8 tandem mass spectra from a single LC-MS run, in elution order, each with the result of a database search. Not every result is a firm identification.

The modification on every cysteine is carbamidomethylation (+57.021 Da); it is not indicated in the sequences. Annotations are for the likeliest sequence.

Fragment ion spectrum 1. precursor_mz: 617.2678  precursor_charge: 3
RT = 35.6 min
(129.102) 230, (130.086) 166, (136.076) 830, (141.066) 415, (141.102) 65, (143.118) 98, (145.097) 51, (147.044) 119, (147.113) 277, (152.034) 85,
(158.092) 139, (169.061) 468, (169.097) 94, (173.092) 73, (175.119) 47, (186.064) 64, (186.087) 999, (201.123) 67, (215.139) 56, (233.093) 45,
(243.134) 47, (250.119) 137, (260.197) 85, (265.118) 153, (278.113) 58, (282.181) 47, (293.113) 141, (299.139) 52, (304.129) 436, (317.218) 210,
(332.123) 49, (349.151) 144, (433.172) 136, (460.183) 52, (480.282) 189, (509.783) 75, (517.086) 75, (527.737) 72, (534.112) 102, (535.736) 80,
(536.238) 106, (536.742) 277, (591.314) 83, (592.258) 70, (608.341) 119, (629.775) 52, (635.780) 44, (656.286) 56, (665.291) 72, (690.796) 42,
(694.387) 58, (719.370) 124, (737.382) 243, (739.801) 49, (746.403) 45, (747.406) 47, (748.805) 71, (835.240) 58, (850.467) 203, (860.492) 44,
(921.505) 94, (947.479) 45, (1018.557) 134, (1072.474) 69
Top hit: no confident match

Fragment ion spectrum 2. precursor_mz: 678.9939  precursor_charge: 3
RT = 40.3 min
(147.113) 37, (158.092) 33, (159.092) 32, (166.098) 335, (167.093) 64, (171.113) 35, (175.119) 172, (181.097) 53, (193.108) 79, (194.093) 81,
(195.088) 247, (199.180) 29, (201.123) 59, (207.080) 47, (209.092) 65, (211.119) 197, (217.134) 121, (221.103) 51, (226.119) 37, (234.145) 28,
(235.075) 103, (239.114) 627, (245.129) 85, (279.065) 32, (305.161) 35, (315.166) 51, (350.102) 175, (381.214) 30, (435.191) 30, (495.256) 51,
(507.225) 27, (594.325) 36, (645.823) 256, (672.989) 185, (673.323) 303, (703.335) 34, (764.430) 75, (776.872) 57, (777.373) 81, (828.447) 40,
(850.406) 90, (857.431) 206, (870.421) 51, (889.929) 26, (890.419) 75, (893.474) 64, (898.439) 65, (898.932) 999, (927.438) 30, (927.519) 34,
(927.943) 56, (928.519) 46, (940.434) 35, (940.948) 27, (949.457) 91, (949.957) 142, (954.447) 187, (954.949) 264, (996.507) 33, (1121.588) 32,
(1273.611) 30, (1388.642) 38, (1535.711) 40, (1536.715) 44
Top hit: no confident match

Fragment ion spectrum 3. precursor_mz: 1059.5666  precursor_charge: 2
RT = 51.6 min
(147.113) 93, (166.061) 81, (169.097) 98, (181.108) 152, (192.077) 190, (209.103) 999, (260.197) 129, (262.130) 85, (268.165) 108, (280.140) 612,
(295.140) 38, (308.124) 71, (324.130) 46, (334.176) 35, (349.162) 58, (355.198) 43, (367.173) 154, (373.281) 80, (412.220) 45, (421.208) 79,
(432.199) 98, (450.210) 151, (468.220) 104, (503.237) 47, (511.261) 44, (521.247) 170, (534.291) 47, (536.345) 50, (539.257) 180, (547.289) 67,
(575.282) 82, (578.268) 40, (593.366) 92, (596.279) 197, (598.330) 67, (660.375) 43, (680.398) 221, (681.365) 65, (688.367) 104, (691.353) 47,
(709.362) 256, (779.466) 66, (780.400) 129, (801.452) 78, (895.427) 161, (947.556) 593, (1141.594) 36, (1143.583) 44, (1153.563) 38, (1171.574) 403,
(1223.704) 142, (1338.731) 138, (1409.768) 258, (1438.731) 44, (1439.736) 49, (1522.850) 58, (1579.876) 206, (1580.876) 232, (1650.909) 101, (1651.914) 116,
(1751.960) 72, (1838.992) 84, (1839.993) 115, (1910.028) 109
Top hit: unidentified

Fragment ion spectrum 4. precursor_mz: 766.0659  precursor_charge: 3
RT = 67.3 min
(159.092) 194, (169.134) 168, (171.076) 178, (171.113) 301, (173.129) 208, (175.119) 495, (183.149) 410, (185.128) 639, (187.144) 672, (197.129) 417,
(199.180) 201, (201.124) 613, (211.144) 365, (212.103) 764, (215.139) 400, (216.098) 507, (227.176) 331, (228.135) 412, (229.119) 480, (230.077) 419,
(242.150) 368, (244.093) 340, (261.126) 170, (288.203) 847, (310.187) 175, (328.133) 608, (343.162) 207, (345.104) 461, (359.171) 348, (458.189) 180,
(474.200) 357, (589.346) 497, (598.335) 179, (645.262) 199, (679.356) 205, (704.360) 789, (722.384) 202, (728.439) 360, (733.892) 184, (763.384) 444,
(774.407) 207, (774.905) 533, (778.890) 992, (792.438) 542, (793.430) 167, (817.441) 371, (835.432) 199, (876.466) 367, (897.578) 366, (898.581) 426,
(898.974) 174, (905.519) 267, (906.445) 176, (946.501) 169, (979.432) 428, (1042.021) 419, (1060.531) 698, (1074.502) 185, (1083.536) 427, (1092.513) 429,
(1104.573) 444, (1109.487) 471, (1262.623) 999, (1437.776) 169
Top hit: unassigned

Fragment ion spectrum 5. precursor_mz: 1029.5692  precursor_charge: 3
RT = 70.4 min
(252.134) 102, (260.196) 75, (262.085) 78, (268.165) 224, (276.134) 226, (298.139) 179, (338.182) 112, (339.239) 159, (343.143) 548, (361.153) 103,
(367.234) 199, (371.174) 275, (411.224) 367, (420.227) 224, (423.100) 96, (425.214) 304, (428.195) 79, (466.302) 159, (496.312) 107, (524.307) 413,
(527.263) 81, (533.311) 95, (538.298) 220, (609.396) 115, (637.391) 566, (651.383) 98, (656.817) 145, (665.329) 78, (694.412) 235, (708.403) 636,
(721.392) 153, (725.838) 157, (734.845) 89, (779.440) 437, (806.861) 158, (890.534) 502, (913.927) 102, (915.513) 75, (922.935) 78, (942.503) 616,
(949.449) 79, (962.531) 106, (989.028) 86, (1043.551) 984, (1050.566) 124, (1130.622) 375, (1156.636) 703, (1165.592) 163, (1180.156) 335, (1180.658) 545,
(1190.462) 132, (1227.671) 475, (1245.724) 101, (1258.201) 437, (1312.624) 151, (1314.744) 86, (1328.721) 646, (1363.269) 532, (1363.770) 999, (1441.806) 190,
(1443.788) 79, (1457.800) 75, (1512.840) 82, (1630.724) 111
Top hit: none found

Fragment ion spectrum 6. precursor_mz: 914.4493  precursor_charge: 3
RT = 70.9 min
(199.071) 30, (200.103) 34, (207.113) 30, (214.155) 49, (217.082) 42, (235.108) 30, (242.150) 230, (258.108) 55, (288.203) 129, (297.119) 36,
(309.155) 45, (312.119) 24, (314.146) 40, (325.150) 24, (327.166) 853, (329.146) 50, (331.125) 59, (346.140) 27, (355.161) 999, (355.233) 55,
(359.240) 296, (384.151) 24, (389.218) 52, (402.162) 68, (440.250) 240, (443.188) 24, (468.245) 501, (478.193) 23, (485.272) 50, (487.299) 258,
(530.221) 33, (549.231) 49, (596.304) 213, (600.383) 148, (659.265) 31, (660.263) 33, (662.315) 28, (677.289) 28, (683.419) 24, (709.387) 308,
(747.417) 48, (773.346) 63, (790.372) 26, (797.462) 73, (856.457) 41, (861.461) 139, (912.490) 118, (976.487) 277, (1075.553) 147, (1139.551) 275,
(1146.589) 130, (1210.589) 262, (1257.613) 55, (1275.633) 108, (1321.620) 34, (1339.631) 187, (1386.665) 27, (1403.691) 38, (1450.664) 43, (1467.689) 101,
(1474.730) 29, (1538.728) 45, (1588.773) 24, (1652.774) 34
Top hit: no peptide assigned

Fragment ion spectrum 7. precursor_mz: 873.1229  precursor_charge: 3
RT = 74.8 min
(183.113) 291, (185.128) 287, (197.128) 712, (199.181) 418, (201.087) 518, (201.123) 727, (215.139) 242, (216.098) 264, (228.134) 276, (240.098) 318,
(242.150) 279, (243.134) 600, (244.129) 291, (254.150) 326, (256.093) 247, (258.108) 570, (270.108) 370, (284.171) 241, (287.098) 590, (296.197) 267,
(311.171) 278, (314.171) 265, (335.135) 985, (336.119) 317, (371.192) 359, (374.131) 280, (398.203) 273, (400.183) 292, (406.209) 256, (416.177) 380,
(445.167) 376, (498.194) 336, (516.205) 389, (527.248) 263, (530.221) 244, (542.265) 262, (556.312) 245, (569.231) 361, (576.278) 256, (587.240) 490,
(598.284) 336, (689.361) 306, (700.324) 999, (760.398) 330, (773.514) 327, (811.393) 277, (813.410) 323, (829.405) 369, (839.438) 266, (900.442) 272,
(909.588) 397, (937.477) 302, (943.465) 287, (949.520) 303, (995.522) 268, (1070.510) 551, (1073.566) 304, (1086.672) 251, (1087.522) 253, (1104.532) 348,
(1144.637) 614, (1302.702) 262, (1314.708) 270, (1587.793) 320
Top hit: not identified

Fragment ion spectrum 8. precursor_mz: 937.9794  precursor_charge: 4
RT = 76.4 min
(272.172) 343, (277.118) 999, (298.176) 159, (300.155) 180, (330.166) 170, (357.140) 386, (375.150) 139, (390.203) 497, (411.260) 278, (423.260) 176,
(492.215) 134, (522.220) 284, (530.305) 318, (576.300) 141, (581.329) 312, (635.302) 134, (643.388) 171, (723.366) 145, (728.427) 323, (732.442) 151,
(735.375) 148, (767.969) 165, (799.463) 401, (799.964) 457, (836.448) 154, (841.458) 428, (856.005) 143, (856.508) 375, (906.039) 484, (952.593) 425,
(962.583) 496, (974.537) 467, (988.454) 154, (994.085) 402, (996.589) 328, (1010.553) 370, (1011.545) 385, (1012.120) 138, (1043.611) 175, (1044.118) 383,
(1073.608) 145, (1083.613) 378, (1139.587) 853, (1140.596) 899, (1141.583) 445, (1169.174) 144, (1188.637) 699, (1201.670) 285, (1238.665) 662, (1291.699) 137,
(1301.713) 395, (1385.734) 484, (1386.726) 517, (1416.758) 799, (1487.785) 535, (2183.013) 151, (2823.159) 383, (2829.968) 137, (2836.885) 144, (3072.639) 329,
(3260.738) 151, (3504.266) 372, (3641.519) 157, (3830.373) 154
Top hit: unassigned

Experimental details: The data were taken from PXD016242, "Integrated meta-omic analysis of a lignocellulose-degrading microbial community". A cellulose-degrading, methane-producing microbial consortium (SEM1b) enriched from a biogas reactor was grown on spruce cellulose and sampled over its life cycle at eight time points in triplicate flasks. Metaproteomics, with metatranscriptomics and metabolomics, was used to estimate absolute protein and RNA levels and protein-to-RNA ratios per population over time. Recorded for this sample: organism: SEM1b microbial consortium (Ruminiclostridium thermocellum, Coprothermobacter proteolyticus, Methanothermobacter thermautotrophicus and others); material: cells from culture; medium: spruce cellulose medium; time: 23 h. The digest was prepared with trypsin. Which instrument and fragmentation? Q Exactive and HCD.